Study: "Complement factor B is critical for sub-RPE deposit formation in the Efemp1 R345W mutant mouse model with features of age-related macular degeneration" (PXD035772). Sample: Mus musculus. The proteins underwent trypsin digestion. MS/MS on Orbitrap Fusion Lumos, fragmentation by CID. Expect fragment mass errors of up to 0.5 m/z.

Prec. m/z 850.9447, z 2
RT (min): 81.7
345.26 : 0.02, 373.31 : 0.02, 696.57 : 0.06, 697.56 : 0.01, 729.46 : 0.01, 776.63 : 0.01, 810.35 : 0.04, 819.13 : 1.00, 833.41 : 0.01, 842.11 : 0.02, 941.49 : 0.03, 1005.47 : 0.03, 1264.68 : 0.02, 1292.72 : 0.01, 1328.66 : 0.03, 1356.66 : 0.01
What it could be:
1) (tmt)-DQGAQM(ox)EPLLPTR (good)
Modifications: a TMT 6/10/11-plex tag on the N-terminus and oxidation on M6
Formula: C69[13C]4H122N19[15N]O24S
Species: Mus musculus
Precursor neutral mass: 1699.875 Da
Stretches of unproven order: Q2-Q5, M6-E7, P8-L10, P11-R13
Annotated peaks: b1 = 345.26, y3 = 373.31, y6 = 696.57, y6 isotope = 697.56, b5 = 729.46, b7 = 1005.47, b10 = 1328.66